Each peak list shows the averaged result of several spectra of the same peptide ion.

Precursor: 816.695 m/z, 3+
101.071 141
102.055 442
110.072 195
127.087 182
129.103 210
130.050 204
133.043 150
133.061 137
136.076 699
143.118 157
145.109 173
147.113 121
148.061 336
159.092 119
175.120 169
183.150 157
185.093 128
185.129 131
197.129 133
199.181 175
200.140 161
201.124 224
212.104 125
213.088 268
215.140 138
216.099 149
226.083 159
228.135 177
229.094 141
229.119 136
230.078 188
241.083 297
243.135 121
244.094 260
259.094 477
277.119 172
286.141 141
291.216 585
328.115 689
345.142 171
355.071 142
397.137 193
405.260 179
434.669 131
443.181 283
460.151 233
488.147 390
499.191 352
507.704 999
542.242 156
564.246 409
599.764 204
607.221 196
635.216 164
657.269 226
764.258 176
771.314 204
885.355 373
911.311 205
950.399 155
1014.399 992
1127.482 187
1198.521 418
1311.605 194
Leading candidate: [iTRAQ4plex]-SM[Oxidation]YDNNELALIIPDDC[Carbamidomethyl]FEE
P(correct): 99%
Chemical formula: C102[13C]3H158N23[15N]O39S2
Calculated monoisotopic mass: 2447.0630 Da
Cleavages seen: 10 of 18
Peak labels:
1014.399  b7
136.076  Y immonium
328.115  internal PDD
259.094  y2-H2O
102.055  E immonium
1198.521  b9
488.147  internal PDDC[Carbamidomethyl]
885.355  b6
148.061  y1
657.269  b4
911.311  y7
130.050  y1-H2O
771.314  b5
1311.605  b10
1127.482  b8
764.258  internal PDDC[Carbamidomethyl]FE
145.109  cleaved tag
635.216  internal PDDC[Carbamidomethyl]F
542.242  b3
950.399  b7-CH4SO
133.043  C(cam) immonium

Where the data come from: Derived from Plasmodium falciparum. The experiment used HCD for fragmentation.